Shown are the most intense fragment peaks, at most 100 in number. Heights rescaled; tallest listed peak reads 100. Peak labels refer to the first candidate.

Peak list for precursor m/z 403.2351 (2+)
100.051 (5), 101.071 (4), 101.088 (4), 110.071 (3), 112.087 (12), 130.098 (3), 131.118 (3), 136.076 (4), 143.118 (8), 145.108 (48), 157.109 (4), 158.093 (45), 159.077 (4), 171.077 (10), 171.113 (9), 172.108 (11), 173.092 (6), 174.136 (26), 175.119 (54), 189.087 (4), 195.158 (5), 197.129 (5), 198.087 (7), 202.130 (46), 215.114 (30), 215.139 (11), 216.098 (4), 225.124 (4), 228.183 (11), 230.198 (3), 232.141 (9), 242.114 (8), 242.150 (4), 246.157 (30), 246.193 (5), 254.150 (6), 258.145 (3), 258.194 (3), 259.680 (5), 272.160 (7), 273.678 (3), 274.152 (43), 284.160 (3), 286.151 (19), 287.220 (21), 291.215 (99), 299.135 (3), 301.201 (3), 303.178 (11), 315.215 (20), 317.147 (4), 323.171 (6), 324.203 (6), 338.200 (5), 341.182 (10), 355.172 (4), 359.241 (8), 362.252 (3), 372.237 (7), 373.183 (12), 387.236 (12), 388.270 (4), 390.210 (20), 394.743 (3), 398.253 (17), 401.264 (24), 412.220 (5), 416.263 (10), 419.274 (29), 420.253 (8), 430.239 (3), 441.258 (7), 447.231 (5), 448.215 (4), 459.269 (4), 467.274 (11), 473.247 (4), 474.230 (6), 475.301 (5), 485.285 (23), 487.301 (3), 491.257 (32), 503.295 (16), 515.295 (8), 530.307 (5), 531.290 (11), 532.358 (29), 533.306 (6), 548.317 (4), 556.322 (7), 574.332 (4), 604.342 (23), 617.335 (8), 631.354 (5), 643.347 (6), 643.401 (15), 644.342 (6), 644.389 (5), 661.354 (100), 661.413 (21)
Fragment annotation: 112.087: imm(R-NH3), 145.108: cleaved tag, 157.109: y1-H2O, 158.093: y1-NH3, 174.136: a1, 175.119: y1, 198.087: int. SAG-H2O, 202.130: b1, 215.114: y2-NH3, 216.098: int. SAG, 232.141: y2, 286.151: y3-NH3, 287.220: a2, 303.178: y3, 315.215: b2, 317.147: int. TSAG, 373.183: y4-NH3, 388.270: a3, 390.210: y4, 398.253: b3-H2O, 416.263: b3, 473.247: y5-H2O, 474.230: y5-NH3, 475.301: a4, 485.285: b4-H2O, 491.257: y5, 503.295: b4, 556.322: b5-H2O, 574.332: b5, 604.342: y6, 631.354: b6
Call: [iTRAQ4plex]-GLTSAGR [confident, 98%]
Mods: an iTRAQ 4-plex tag on the N-terminus
Monoisotopic mass: 804.4576 Da
Precursor error: -2.4 ppm
Intensity explained: 43%
Protein: Large ribosomal subunit protein eL15 (Rpl15, Q9CZM2)
Protein positions: 163-169
Organism: Mus musculus
Neutral mass: 804.456 Da

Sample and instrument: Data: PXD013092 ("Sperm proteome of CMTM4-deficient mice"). Species: Mus musculus. The sample: material: sperm; itraq mix: Cmtm4 knockout and wild type. Proteolytic enzyme: trypsin. Instrument used: Q Exactive.